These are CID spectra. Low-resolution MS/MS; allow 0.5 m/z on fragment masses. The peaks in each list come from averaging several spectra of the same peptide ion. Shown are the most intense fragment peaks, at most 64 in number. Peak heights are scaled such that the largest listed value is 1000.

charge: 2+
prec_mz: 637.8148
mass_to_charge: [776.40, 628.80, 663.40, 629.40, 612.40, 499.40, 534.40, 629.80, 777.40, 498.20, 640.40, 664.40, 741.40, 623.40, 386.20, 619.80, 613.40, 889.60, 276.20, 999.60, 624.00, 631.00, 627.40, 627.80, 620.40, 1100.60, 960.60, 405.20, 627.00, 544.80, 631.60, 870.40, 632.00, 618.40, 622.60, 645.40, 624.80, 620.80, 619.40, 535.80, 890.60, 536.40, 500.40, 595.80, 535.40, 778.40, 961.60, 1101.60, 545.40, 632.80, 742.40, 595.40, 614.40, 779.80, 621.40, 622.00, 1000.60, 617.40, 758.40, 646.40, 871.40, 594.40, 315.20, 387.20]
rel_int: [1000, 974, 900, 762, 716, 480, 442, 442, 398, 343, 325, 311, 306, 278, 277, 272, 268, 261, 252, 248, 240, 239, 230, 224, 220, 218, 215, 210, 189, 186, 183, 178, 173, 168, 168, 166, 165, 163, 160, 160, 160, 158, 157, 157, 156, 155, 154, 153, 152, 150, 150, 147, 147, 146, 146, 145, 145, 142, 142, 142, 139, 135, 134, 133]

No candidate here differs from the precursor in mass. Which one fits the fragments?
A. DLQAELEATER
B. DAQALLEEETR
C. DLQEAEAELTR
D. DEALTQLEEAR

Option B: DAQALLEEETR. b and y ion matches: 3 for A, 16 for B, 3 for C and 2 for D.

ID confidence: secure
Peak identities: 276.20 [y2], 405.20 [y3], 534.40 [y4], 663.40 [y5], 776.40 [y6], 889.60 [y7], 960.60 [y8], 315.20 [b3], 386.20 [b4], 499.40 [b5], 612.40 [b6], 741.40 [b7], 870.40 [b8], 999.60 [b9], 1100.60 [b10], 645.40 [y5-H2O], 758.40 [y6-H2O], 594.40 [b6-H2O], 595.40 [b6-NH3], 628.80 [prec-H2O++], 500.40 [b5 isotope], 535.40 [y4 isotope], 613.40 [b6 isotope], 664.40 [y5 isotope], 742.40 [b7 isotope], 777.40 [y6 isotope], 890.60 [y7 isotope], 961.60 [y8 isotope], 1000.60 [b9 isotope], 1101.60 [b10 isotope]